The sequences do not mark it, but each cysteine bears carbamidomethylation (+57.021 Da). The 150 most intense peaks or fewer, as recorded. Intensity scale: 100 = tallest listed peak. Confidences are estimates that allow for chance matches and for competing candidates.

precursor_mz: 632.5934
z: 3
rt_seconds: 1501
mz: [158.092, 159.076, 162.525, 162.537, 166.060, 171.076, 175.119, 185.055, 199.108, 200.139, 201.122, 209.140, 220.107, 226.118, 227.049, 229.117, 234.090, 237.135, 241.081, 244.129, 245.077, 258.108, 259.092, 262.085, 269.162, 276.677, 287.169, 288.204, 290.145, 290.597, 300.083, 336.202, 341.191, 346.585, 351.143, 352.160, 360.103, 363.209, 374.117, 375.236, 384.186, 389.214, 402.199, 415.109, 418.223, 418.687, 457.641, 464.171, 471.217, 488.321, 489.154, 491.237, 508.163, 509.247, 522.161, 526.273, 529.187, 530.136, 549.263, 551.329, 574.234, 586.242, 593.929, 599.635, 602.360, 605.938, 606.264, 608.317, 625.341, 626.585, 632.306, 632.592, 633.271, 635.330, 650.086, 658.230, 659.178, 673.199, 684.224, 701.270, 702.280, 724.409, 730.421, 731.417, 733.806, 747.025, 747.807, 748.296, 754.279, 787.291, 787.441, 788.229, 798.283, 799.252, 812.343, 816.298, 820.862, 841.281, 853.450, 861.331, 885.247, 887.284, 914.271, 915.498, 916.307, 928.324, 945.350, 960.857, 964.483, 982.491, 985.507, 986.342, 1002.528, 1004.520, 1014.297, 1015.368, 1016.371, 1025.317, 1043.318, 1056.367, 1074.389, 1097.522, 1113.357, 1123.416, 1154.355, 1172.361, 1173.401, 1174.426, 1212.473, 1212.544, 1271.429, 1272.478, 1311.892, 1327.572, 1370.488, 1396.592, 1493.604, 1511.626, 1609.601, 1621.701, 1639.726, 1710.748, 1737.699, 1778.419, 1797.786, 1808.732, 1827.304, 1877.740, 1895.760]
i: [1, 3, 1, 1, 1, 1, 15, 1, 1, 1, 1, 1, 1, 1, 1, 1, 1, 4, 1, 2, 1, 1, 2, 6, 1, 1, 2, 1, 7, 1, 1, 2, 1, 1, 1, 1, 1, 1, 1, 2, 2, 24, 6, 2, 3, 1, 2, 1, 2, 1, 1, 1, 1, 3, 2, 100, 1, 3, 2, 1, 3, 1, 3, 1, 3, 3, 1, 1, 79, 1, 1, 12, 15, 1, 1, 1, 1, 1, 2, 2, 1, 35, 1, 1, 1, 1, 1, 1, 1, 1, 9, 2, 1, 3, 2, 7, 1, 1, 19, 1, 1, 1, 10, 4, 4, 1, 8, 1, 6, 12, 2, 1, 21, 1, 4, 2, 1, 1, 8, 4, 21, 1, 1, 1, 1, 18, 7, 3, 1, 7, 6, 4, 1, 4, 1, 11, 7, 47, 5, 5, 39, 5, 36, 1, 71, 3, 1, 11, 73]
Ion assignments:
  175.119 y1 +R
  290.145 y2 +D
  389.214 y3 +V
  526.273 y4 +H
  625.341 y5 +V
  724.409 y6 +V
  853.450 y7 +E
  982.491 y8 +E
  1097.522 y9 +D
  549.263 y9^2
  1212.544 y10 +D
  1327.572 y11 +D
  1609.601 y13 +DS[Phospho]
  1737.699 y14 +K
  1808.732 y15 +A
  159.076 b2 +SA
  287.169 b3 +K
  402.199 b4 +D
  684.224 b6 +S[Phospho]D
  799.252 b7 +D
  914.271 b8 +D
  457.641 b8^2
  1043.318 b9 +E
  522.161 b9^2
  1172.361 b10 +E
  1271.429 b11 +V
  1370.488 b12 +V
  754.279 b13^2 +H
  861.331 b15^2 +VD
  158.092 y1-NH3
  509.247 y4-NH3
  608.317 y5-NH3
  418.223 y7-H2O^2
  964.483 y8-H2O
  1396.592 y12-H3PO4
  1511.626 y13-H3PO4
  1639.726 y14-H3PO4
  1710.748 y15-H3PO4
  269.162 b3-H2O
  384.186 b4-H2O
  471.217 b5-H3PO4
  586.242 b6-H3PO4
  701.270 b7-H3PO4
  351.143 b7-H3PO4^2
  816.298 b8-H3PO4
  945.350 b9-H3PO4
  1025.317 b9-H2O
  1074.389 b10-H3PO4
  1154.355 b10-H2O
  812.343 b15-H3PO4^2
  626.585 p-H2O^3
  632.592 p^3
  1895.760 p
  200.139 AK internal
  201.122 EV-CO internal
  209.140 VH-CO internal
  229.117 EV internal
  237.135 VH internal
  241.081 EE-H2O internal
  244.129 KD internal
  245.077 DE internal
  259.092 EE internal
  336.202 VVH internal
  352.160 HVD internal
  360.103 DDE internal
  374.117 DEE internal
Potential peptides:
- SAKDS[Phospho]DDDEEVVHVDR (confidence 99%)
Chemical formula: C72H115N22O36P
Calculated monoisotopic mass: 1894.7582 Da
Backbone bonds with an ion: 15 of 15
Protein match: Syntaxin-1B (LOC113119657, A0A6P6RH79)
Order not shown by the fragments: none

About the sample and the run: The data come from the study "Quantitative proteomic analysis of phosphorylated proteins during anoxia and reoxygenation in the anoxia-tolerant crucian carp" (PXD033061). Species: Carassius carassius. Conditions of this sample: material: brain; extract: phosphopeptides (TiO2 enrichment). Protease: trypsin. The measurements were made on Q Exactive.